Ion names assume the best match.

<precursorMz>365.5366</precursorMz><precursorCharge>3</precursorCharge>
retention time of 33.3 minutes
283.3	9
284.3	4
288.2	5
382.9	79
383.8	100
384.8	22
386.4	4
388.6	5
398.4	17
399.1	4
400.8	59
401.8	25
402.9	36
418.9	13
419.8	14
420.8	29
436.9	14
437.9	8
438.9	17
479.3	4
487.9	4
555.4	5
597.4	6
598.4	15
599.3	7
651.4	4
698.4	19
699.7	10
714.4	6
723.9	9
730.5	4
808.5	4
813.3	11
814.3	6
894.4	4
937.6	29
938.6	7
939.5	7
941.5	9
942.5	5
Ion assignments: {"288.2": "z2 +ER", "597.4": "z5 +VLP", "698.4": "z6 +T", "813.3": "z7 +D", "941.5": "z8 +K", "283.3": "c2 +HK", "398.4": "c3 +D", "598.4": "c5 +TV", "808.5": "c7 +LP", "937.6": "c8 +E"}
Best candidate: HKDTVLPER
Posterior probability: 99%
Alternatives: none found
Elemental formula: C47H79N15O15
Monoisotopic mass: 1093.5880 Da
Precursor mass error: -0.0 ppm
Matched intensity: 19%
Backbone bonds with an ion: 7 of 8
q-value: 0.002
Species: Mus musculus
Neutral mass: 1093.588 Da
Order not fixed by the main ion series: L6-P7

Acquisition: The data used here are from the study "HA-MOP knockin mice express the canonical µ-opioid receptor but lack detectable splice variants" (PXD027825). Derived from Mus musculus. The sample: material: brain HA immunoprecipitate, HA-MOP gel band; genotype: HA-MOP knock-in (HA-tagged Oprm1); treatment: morphine; dose: 30 mg/kg i.p; time: 30 min; extract: anti-HA immunoprecipitation, in-gel tryptic digest. Peptides were generated by digestion with trypsin. Data were collected with ETD fragmentation on LTQ Orbitrap Velos. Fragment tolerance: 0.5 m/z.